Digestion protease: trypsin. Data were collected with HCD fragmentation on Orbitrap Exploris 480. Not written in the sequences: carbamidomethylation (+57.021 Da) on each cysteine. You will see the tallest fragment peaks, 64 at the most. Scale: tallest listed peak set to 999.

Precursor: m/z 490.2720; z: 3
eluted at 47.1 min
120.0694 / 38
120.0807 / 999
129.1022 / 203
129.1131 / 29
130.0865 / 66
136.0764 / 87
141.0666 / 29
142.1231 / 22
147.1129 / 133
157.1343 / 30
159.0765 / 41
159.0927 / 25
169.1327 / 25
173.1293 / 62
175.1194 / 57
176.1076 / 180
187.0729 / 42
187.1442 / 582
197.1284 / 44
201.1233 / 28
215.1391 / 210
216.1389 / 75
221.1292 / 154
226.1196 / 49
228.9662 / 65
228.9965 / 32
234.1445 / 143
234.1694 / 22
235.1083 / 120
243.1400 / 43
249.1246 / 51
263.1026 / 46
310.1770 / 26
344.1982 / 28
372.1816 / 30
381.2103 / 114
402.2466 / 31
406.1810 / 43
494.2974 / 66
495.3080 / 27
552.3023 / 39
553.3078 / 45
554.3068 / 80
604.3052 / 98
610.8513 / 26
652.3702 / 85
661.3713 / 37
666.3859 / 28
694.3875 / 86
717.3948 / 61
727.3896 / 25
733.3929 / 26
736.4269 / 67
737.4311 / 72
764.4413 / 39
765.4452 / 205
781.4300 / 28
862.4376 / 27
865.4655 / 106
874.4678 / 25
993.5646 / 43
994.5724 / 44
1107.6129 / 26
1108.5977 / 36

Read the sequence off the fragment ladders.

The uncharged mass of the precursor at m/z 490.2720 (3+) is 1467.794 Da.

The y-ion series, read from the C-terminus, with a start of 19.018 (water plus a proton):
y1 147.1129: +128.0951 = K
y2 234.1445: +87.0316 = S
y3 381.2103: +147.0658 = F
y4 494.2974: +113.0871 = L/I
y6 736.4269: +242.1295 = a gap that fits E + L/I, or K + N (order open)
y7 865.4655: +129.0386 = E
y8 993.5646: +128.0991 = K
y9 1107.6129: +114.0483 = N
Delta (MH+ - last y): 361.19 = residues left unassigned

b ladder (N-terminus first), start = proton (1.007):
b2 249.1246: +248.1173 = a gap that fits F + T (order open)
b ion 733.3929: +484.2683 = residues left unassigned
b ion 862.4376: +129.0447 = E

b 249.1246 plus y 1107.6129 differs from the neutral mass plus two protons by 113.07 = L/I
b 862.4376 plus y 494.2974 differs from the neutral mass plus two protons by 113.07 = L/I

Result: <248.1173>LNKEELLFSK, incomplete where a mass is shown. L = Leu or Ile.

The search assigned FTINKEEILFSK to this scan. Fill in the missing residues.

248.1173 = FT (calculated 248.116)
The peptide's calculated mass is 1467.797 Da.

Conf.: confident
Marked peaks: 120.08 (F immonium), 129.10 (y1-H2O), 130.09 (y1-NH3), 147.11 (y1), 187.14 (internal-TI-CO), 197.13 (internal-TI-H2O), 215.14 (internal-TI), 221.13 (a2), 234.14 (y2), 235.11 (internal-FS), 249.12 (b2), 344.20 (b3-H2O), 381.21 (y3), 494.30 (y4), 554.31 (y9++), 610.85 (y10++), 652.37 (y11-H2O++), 661.37 (y11++), 733.39 (b6), 736.43 (y6), 862.44 (b7), 865.47 (y7), 993.56 (y8), 994.57 (y8 isotope), 1107.61 (y9)